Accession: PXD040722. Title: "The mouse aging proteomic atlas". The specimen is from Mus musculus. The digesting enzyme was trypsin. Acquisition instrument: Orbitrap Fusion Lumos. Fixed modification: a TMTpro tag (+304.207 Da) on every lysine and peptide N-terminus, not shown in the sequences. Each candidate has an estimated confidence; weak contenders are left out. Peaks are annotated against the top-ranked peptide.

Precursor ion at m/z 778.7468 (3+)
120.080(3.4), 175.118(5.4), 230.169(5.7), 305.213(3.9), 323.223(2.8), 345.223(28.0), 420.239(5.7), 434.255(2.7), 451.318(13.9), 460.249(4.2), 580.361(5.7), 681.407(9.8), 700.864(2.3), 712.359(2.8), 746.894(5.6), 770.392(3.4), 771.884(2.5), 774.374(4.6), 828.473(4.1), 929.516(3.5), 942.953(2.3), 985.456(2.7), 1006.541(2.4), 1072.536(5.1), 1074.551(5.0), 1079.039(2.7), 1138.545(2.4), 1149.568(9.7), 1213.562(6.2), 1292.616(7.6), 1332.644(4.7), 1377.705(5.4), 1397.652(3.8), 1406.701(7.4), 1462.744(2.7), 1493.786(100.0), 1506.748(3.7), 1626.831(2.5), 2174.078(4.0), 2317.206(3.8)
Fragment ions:
F immonium 120.080
tag ion 305.213
y1 451.318
y2 580.361
y3 681.407
y10²⁺ 746.894
y4 828.473
y5 929.516
b5 1072.536
b7 1292.616
b9 1506.748
Assignment: YRW[Dioxidation]TEYGLTFTEK 85% or other 15%
Mods: dioxidation on W3; Molecular formula: C96[13C]14H162N20[15N]4O31; Calculated monoisotopic mass: 2333.2189 Da; Precursor error: -0.1 ppm; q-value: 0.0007; Source protein: Non-selective voltage-gated ion channel VDAC1 (Vdac1, Q60932)